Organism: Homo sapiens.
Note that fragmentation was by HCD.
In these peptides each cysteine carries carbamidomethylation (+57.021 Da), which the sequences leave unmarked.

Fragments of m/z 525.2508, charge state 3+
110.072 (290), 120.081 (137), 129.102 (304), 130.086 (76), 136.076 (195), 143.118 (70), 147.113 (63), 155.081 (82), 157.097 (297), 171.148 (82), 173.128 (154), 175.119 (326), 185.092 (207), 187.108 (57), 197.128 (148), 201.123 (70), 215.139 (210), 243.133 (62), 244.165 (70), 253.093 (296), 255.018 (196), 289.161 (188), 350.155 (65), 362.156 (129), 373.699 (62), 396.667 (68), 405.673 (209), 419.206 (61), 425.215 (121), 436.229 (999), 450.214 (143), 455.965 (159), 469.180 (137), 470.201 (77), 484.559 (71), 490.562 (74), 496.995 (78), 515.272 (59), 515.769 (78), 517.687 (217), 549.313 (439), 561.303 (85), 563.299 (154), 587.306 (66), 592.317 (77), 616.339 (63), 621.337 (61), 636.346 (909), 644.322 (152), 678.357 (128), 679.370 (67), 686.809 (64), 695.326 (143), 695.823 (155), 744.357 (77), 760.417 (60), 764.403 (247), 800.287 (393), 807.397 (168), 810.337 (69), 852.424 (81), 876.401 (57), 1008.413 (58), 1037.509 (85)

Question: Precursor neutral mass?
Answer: Applying (m/z − 1.00728) × 3 yields 1572.731 Da.

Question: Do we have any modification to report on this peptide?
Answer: No modification to report.

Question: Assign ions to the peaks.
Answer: y1 at 175.12, y2 at 289.16, y3 at 436.23, y4 at 549.31, y5 at 636.35, y6 at 764.40, y12^2 at 695.33, b2 at 185.09, b8 at 810.34, b8^2 at 405.67, y3-17 at 419.21, y6-18^2 at 373.70, y12-17^2 at 686.81, b8-18^2 at 396.67, a2 at 157.10, int SI-28 at 173.13, int SI at 201.12, imm H at 110.07, imm F at 120.08, y12^2 M+1 at 695.82

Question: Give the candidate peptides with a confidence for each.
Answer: SPSEHGSQQSIFNR
Est. probability: 0.99

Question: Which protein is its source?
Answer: Calpain-13 (CAPN13, Q6MZZ7), residues 495 to 508.

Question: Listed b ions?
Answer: b2 and b8.

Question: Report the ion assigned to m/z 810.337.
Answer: You are looking at b8 at m/z 810.337, which corresponds to the first 8 residues (SPSEHGSQ), charge 1+.

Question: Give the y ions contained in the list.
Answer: y1, y2, y3, y4, y5, y6 and y12.